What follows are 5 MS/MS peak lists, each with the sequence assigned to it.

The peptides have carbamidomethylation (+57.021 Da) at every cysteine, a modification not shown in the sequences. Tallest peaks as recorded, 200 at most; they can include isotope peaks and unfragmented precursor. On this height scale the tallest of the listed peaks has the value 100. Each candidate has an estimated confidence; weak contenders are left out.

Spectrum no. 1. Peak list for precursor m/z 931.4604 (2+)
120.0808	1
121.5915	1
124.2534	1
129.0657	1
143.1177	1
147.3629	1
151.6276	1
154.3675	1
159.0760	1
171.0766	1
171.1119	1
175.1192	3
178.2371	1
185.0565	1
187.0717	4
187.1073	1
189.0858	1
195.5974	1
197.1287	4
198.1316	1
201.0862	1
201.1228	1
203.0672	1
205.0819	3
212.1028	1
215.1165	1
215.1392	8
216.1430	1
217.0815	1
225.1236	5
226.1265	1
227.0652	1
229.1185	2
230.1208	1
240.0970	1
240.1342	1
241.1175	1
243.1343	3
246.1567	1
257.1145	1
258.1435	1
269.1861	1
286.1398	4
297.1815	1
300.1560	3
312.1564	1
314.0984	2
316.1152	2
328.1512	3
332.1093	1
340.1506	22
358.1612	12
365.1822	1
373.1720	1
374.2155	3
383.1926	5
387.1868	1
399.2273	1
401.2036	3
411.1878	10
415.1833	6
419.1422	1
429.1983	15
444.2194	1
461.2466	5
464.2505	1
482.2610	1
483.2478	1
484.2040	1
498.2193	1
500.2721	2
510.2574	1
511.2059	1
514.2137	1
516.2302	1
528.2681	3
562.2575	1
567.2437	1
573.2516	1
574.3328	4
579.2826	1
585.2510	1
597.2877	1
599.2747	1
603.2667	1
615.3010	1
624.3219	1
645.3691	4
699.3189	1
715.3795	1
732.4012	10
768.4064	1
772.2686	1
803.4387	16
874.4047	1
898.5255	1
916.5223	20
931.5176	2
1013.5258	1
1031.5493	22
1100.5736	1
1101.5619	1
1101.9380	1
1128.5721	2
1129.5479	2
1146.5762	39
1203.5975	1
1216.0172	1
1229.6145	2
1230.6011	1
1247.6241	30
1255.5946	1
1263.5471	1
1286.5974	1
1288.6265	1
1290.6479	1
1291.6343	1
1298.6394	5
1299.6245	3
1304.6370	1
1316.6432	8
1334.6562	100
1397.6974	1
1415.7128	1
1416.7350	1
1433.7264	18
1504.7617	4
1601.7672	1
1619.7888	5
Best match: EIDAVSTN[+0.9840]DIASALSGAAR
Reliability: 0.99
Other contenders: -
Precursor neutral mass: 1860.906 Da
Interpreted peaks:
| m/z | ion |
|---|---|
| 129.0657 | int(GA) |
| 143.1177 | int(AV-CO) |
| 159.0760 | int(AS) |
| 171.0766 | int(ST-H2O) |
| 171.1119 | int(AV) |
| 175.1192 | y1 |
| 187.0717 | int(DA) |
| 187.1073 | int(VS) |
| 189.0858 | int(ST) |
| 201.1228 | int(LS) |
| 215.1392 | a2 |
| 216.1430 | a2 M+1 |
| 217.0815 | int(TN[+0.9840]) |
| 225.1236 | b2-H2O |
| 226.1265 | b2-H2O M+1 |
| 229.1185 | int(ID) |
| 230.1208 | int(ID) M+1 |
| 240.1342 | int(AVS-H2O) |
| 243.1343 | b2 |
| 246.1567 | y2 |
| 258.1435 | int(AVS) |
| 286.1398 | int(DAV) |
| 300.1560 | int(IDA) |
| 314.0984 | int(TN[+0.9840]D-H2O) |
| 332.1093 | int(TN[+0.9840]D) |
| 340.1506 | b3-H2O |
| 358.1612 | b3 |
| 373.1720 | int(DAVS) |
| 374.2155 | y4 |
| 387.1868 | int(DIAS) |
| 399.2273 | int(IDAV) |
| 401.2036 | a4 |
| 411.1878 | b4-H2O |
| 415.1833 | int(N[+0.9840]DIA) |
| 419.1422 | int(STN[+0.9840]D) |
| 429.1983 | b4 |
| 444.2194 | y5-NH3 |
| 461.2466 | y5 |
| 500.2721 | a5 |
| 510.2574 | b5-H2O |
| 528.2681 | b5 |
| 574.3328 | y6 |
| 597.2877 | b6-H2O |
| 615.3010 | b6 |
| 624.3219 | y13++ |
| 645.3691 | y7 |
| 715.3795 | y8-NH3 |
| 732.4012 | y8 |
| 803.4387 | y9 |
| 916.5223 | y10 |
| 1031.5493 | y11 |
| 1128.5721 | y12-H2O |
| 1129.5479 | y12-NH3 |
| 1146.5762 | y12 |
| 1229.6145 | y13-H2O |
| 1230.6011 | y13-NH3 |
| 1247.6241 | y13 |
| 1316.6432 | y14-H2O |
| 1334.6562 | y14 |
| 1415.7128 | y15-H2O |
| 1433.7264 | y15 |
| 1504.7617 | y16 |
| 1601.7672 | y17-H2O |
| 1619.7888 | y17 |

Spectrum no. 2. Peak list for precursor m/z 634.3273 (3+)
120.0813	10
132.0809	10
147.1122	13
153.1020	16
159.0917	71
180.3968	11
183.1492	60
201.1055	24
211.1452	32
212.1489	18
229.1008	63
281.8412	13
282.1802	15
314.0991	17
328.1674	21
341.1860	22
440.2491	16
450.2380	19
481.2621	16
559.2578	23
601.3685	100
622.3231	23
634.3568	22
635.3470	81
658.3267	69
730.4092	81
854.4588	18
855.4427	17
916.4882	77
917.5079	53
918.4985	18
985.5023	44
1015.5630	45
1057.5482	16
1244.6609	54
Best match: MSSGPVVPMVWEGLNAVK
Reliability: 0.90
Other contenders: -
Precursor neutral mass: 1899.960 Da
Interpreted peaks:
| m/z | ion |
|---|---|
| 147.1122 | y1 |
| 159.0917 | Imm-W |
| 201.1055 | int(PM-CO) |
| 229.1008 | int(PM) |
| 328.1674 | int(VPM) |
| 450.2380 | y8-NH3++ |
| 559.2578 | b6 |
| 601.3685 | y6 |
| 622.3231 | y11++ |
| 658.3267 | b7 |
| 730.4092 | y7 |
| 916.4882 | y8 |
| 985.5023 | b10 |
| 1015.5630 | y9 |

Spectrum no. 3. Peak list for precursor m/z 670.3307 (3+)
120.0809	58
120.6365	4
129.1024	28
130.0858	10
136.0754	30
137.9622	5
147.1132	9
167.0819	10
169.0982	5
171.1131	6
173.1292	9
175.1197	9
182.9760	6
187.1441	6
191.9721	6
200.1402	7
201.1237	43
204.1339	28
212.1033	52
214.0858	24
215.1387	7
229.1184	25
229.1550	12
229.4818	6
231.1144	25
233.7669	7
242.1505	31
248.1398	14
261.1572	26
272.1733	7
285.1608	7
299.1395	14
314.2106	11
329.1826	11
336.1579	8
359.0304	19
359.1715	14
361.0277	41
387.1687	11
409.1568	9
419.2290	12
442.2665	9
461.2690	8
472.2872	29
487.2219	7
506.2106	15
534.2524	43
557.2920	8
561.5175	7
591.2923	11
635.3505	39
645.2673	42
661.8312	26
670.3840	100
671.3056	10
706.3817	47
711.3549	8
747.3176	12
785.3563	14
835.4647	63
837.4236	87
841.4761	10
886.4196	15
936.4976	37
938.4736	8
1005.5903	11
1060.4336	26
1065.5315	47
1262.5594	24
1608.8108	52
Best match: HSYEGATQEGLGGFLTGVGK as its M+1 isotope
Reliability: 0.90
Other contenders: -
Precursor neutral mass: 2007.970 Da (M+1 peak)
Interpreted peaks:
| m/z | ion |
|---|---|
| 120.0809 | Imm-F |
| 129.1024 | y1-H2O |
| 130.0858 | y1-NH3 |
| 136.0754 | Imm-Y |
| 147.1132 | y1 |
| 204.1339 | y2 |
| 419.2290 | int(GFLT) |
| 461.2690 | y5 |
| 645.2673 | b6 |
| 835.4647 | y9 |
| 1005.5903 | y11 |
| 1060.4336 | b10 |

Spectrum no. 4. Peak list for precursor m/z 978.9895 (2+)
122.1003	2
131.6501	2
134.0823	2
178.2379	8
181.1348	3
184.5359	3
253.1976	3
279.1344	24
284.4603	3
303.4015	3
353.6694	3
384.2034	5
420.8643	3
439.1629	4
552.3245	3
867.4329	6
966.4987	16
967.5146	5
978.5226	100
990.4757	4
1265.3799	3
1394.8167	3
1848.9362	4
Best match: VHFPDSIAVPGAGGIVCPY as its M+1 isotope
Reliability: 0.90
Other contenders: -
Precursor neutral mass: 1955.964 Da (M+1 peak)
Interpreted peaks:
| m/z | ion |
|---|---|
| 279.1344 | y2 |
| 384.2034 | b3 |
| 439.1629 | y3 |
| 867.4329 | b8 |
| 966.4987 | b9 |
| 990.4757 | y10 |

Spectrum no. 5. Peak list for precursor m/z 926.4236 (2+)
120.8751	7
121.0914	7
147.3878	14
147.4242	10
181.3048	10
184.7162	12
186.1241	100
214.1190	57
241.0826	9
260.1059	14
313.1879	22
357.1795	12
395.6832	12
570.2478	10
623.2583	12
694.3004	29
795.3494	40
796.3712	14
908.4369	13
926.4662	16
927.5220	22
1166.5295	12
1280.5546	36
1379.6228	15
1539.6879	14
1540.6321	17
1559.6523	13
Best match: NVVCVNEELTAEEW[+31.9898]K
Reliability: 0.85
Other contenders: -
Precursor neutral mass: 1850.833 Da
Interpreted peaks:
| m/z | ion |
|---|---|
| 186.1241 | a2 |
| 214.1190 | b2 |
| 260.1059 | int(VC) |
| 313.1879 | b3 |
| 623.2583 | y4 |
| 694.3004 | y5 |
| 795.3494 | y6 |
| 908.4369 | y7 |
| 1166.5295 | y9 |
| 1280.5546 | y10 |
| 1379.6228 | y11 |
| 1539.6879 | y12 |

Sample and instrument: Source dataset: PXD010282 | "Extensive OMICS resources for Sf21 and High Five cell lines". Species in the dataset: Spodoptera frugiperda and Trichoplusia ni. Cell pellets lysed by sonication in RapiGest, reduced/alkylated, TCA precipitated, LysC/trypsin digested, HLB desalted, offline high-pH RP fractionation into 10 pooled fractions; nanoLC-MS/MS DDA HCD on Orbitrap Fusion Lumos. Proteins were digested with trypsin. Charge deconvolution was applied to those fragments whose charge was readable.